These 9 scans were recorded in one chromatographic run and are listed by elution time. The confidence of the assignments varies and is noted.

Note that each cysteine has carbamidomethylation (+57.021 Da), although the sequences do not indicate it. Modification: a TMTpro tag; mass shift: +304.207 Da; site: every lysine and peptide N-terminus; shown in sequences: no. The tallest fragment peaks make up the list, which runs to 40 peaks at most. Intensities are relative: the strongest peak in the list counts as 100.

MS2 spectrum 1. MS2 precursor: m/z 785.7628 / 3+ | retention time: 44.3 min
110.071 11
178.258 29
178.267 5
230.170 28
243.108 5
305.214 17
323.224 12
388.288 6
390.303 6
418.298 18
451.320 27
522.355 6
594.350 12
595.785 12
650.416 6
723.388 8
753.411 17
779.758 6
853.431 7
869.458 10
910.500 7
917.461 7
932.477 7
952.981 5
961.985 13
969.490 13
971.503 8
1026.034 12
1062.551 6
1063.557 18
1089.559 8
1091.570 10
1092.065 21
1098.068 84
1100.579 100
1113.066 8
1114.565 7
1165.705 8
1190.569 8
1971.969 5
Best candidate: LAEKDEEMEQAK + a sodium ion in place of a proton (+21.982 Da) (site open)
Estimated confidence: probable, 90%
Labelled peaks:
305.21: intact tag
390.30: a1
418.30: b1
451.32: y1
522.36: y2
595.79: y7++
650.42: y3
779.76: p-H2O+++
853.43: b9++
869.46: y9++
917.46: b10++
932.48: y5
952.98: b11++
969.49: y11++
1165.71: b5
1190.57: y7

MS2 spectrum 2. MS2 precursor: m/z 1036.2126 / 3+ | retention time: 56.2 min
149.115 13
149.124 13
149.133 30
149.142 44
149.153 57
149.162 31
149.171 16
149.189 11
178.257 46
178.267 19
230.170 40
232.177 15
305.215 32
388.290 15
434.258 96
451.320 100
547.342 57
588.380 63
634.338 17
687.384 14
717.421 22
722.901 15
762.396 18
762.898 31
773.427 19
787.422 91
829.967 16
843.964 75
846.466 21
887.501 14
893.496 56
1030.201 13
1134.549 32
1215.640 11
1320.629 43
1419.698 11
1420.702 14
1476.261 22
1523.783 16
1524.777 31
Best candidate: EAEKYSGAELVWCQEEHK via the M+1 peak
Estimated confidence: secure, 99%
Labelled peaks:
305.22: intact tag
434.26: b1
451.32: y1
588.38: y2
634.34: b3
687.38: b7++
717.42: y3
722.90: b8++
787.42: b9++
843.96: b10++
846.47: y4
893.50: b11++
1030.20: p-NH3+++
1134.55: y6
1320.63: y7
1419.70: y8
1420.70: y8 13C

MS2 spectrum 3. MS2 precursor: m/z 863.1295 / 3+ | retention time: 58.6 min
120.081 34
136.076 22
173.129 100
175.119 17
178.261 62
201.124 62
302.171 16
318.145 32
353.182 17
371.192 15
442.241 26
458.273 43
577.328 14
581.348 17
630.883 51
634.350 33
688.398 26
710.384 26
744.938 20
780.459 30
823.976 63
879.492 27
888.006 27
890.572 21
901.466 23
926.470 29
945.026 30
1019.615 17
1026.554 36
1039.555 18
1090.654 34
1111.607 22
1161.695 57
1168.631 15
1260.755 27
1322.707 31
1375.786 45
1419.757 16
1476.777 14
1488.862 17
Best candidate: GSQGPP(ox)GPIGPP(ox)GLIGEQGIP(ox)GPR
Estimated confidence: outside chance, 35%
Labelled peaks:
175.12: y1
442.24: y4
577.33: b3
634.35: b4
710.38: y14++
901.47: b7
926.47: y9
1039.56: y10
1111.61: b9
1168.63: b10
1322.71: y13
1419.76: y14
1476.78: y15

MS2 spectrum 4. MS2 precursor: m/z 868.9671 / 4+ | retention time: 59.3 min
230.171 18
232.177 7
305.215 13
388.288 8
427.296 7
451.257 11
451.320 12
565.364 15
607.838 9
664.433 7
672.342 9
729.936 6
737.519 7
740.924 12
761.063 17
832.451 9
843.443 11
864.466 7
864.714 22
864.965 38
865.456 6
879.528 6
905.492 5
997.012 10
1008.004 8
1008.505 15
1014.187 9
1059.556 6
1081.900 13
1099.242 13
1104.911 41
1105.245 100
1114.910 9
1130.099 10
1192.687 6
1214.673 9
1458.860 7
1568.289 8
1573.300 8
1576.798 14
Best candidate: KVQHELDEAEERADIAESQVNK + a sodium ion in place of a proton (+21.982 Da) (site open)
Estimated confidence: uncertain, 40%
Labelled peaks:
305.22: intact tag
451.32: y1
565.36: y2
607.84: y8++
664.43: y3
672.34: y15+++
729.94: b7++
737.52: b1
843.44: y12++
864.47: p-H2O++++
864.71: p-NH3++++
864.97: p-NH3++++ 13C
865.46: b17+++
879.53: y5
1008.00: y15++
1008.51: y15++ 13C
1130.10: b14++
1214.67: y8
1458.86: b7

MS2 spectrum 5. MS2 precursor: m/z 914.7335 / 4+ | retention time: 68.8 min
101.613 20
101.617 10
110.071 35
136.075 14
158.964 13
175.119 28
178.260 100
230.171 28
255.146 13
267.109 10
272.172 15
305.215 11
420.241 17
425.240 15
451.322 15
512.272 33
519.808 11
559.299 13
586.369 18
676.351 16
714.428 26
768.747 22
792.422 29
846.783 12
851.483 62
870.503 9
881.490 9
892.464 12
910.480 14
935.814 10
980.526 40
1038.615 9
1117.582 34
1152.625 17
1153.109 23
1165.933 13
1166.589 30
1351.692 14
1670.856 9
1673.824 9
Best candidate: DAKDKLESEMEDAYHEHQANLLR via the M+1 peak
Estimated confidence: probable, 90%
Labelled peaks:
110.07: imm. H
136.08: imm. Y
175.12: y1
267.11: internal HE
305.22: intact tag
420.24: b1
519.81: b4++
559.30: y9++
586.37: y5
676.35: y11++
714.43: y6
768.75: b12+++
792.42: b13+++
846.78: b14+++
851.48: y7
892.46: b15+++
980.53: y8
1038.62: b4
1117.58: y9
1152.63: b12++
1351.69: y11

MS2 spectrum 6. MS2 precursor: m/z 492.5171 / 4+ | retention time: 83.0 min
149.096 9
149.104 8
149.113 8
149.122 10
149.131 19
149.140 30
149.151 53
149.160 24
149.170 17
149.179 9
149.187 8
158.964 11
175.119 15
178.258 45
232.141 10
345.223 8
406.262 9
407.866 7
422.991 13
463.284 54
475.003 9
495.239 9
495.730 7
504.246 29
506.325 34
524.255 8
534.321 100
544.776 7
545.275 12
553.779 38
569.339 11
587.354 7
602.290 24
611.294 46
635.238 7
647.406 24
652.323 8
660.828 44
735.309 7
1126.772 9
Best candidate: TGAIVDVPVGEELLGR plus a calcium ion in place of two protons (+37.947 Da), site not determined
Estimated confidence: probable, 90%
Labelled peaks:
175.12: y1
232.14: y2
345.22: y3
406.26: b1
463.28: b2
495.24: y9-H2O++
495.73: y9-NH3++
504.25: y9++
506.33: a3
534.32: b3
544.78: y10-H2O++
553.78: y10++
569.34: y5-H2O
587.35: y5
602.29: y11-H2O++
611.29: y11++
647.41: b4
660.83: y12++

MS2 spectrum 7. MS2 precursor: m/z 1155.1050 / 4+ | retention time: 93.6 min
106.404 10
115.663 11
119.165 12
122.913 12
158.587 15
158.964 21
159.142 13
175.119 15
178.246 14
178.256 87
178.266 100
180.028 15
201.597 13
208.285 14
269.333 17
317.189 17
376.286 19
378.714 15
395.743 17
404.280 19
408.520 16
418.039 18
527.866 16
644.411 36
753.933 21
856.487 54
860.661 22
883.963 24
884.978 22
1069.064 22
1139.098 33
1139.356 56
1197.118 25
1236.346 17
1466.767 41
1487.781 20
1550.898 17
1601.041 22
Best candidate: VHEEEIRELQAQLQEQQVQVEM(ox)DMSKPDLTAALR via the M+1 peak
Estimated confidence: favoured, 75%
Also possible: VHEEEIRELQAQLQEQQVQVEMDM(ox)SKPDLTAALR via the M+1 peak, outside chance, 10%
The site of the modification is ambiguous.
Labelled peaks, assuming the first:
175.12: y1
376.29: a1
404.28: b1
644.41: y6
753.93: y11++
856.49: y8
883.96: b12++
884.98: y13++
1069.06: b15++
1197.12: b17++

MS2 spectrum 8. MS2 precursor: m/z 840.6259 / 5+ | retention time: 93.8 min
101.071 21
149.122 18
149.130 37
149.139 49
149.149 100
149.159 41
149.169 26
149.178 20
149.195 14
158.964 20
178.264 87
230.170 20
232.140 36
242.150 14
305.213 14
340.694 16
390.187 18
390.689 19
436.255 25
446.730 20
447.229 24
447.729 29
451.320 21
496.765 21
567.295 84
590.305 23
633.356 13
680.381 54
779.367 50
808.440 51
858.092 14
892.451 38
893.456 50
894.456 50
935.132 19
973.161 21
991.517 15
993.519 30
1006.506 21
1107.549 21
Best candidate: MMLQATGETITEDDIEELM(ox)KDGDKNNDGR via the M+1 peak
Estimated confidence: uncertain, 60%
Labelled peaks:
101.07: imm. Q
232.14: y2
305.21: intact tag
436.26: b1
567.30: b2
590.31: y8++
680.38: b3
808.44: b4

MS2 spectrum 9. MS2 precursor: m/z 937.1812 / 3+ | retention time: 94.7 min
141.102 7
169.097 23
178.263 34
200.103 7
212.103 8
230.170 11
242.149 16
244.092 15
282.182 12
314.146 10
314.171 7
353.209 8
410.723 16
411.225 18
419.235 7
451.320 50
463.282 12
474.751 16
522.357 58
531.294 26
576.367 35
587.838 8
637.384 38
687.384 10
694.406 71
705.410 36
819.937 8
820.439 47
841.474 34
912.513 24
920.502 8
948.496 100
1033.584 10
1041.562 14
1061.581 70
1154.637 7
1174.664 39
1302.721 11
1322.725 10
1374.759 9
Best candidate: GTLEDQIIQANPALEAFGN(deam)AK
Estimated confidence: secure, 99%
Labelled peaks:
141.10: internal PA-CO
169.10: internal PA
200.10: internal QA
212.10: internal NP
242.15: internal QI
244.09: internal DQ
282.18: internal PAL
314.15: internal QAN
314.17: internal ALE
411.23: internal PALE
451.32: y1
463.28: b2
522.36: y2
576.37: b3
637.38: y3
694.41: y4
705.41: b4
820.44: b5
841.47: y5
912.51: y6
920.50: a6
948.50: b6
1033.58: a7
1041.56: y7
1061.58: b7
1154.64: y8
1174.66: b8
1302.72: b9
1322.73: y10

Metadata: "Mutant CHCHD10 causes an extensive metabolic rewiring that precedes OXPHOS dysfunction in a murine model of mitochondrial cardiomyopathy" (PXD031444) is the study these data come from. Organism(s): Mus musculus. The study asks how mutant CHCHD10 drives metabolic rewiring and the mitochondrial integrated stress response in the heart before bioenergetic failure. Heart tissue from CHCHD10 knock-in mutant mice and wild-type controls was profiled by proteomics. Peptides were generated by digestion with trypsin. The mass spectrometer used was Orbitrap Fusion Lumos, with HCD as the fragmentation method.